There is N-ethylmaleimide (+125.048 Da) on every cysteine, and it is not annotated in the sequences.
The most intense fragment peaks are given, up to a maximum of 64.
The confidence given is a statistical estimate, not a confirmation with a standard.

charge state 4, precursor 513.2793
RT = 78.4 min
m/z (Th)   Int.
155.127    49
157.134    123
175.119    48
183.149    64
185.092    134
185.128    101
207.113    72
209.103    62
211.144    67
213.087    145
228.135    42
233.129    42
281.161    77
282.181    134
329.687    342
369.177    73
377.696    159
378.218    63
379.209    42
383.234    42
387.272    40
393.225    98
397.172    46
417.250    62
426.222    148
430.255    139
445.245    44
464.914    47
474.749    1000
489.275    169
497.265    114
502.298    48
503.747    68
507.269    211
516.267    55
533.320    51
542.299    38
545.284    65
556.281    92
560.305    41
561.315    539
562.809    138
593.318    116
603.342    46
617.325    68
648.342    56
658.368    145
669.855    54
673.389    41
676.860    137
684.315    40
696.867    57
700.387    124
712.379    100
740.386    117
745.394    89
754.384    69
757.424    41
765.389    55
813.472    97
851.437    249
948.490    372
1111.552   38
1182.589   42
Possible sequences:
* ALAHPAPPLAYPPHDDVIR (0.99)
Modified residues: none
Molecular formula: C95H144N26O25
Intensity explained: 64%
Bonds covered: 14 of 18
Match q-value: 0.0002
Protein match: 2-hydroxyacyl-CoA lyase (Hacl, Q7K3B7)
Protein's organism: Drosophila melanogaster
Measured neutral mass: 2049.088 Da
Order not shown by the fragments: A1-L2, A3-H4, P5-A6, V17-I18
Ion assignments:
y8++ 474.75
b6+ 561.32
y8+ 948.49
b7++ 329.69
y7+ 851.44
y6++ 377.70
y7++ 426.22
b7+ 658.37
internal PLA 282.18
a2+ 157.13
y13+++ 497.27
b2+ 185.13
b4+ 393.23
y9++ 556.28
y13++ 745.39
b6++ 281.16
y6+ 754.38
y5+ 617.33
internal PL 211.14
internal PL-CO 183.15
b8++ 378.22
internal AH 209.10
y12++ 696.87
y11++ 648.34
a6+ 533.32
y1+ 175.12
y4+ 502.30
y12+++ 464.91
internal PLAY 445.25
y10+ 1182.59
y3+ 387.27
y9+ 1111.55
internal PPLAY 542.30

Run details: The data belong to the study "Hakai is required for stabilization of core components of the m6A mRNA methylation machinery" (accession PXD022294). The biological source of the sample is Drosophila melanogaster. Conditions of this sample: strain: S2R+; material: cells; silac mix: Hakai knockdown (heavy) vs lacZ control knockdown (light), forward. Peptides were produced with trypsin as the protease. Recorded with HCD fragmentation (instrument: Q Exactive Plus).